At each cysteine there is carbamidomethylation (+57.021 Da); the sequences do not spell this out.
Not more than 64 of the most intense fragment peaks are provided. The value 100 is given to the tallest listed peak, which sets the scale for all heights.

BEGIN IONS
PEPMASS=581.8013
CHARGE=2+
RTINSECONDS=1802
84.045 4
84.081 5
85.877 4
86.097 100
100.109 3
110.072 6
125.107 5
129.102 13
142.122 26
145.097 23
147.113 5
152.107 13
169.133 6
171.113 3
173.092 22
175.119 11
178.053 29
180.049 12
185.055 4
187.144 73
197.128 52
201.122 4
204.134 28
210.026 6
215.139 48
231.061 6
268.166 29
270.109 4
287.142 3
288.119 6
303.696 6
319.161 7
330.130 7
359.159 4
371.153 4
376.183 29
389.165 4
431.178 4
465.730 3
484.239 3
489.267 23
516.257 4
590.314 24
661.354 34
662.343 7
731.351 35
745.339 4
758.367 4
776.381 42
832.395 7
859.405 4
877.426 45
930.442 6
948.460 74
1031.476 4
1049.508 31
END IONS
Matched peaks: 147.113 = y1, 204.134 = y2, 319.161 = y3, 376.183 = y4, 489.267 = y5, 590.314 = y6, 661.354 = y7, 776.381 = y8, 877.426 = y9, 948.460 = y10, 1049.508 = y11, 215.139 = b2, 129.102 = y1-H2O, 359.159 = y4-NH3, 758.367 = y8-H2O, 465.730 = y10-H2O++, 516.257 = y11-H2O++, 197.128 = b2-H2O, 268.166 = b3-H2O, 484.239 = b5-H2O, 187.144 = a2, 145.097 = internal-TA-CO, 171.113 = internal-LG, 173.092 = internal-TA, 270.109 = internal-ATD-H2O, 288.119 = internal-ATD, 389.165 = internal-TATD, 84.081 = imm K-NH3, 86.097 = imm L/I
Proposed peptide: LTATDATLGDGK
Match confidence: 99%
Modifications: none; Molecular formula: C48H83N13O20; Theoretical neutral mass: 1161.5877 Da; Error: +0.3 ppm; Bond coverage: 11 of 11; Protein: Prealbumin-like fold domain-containing protein (RAM_41670, A0A9R0P5Q8); Location: 226-237; Observed mass: 1161.588 Da

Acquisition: Organism(s): Amycolatopsis mediterranei S699. Sample details: material: cells. Digestion protease: trypsin. Tandem mass spectra were obtained on Q Exactive.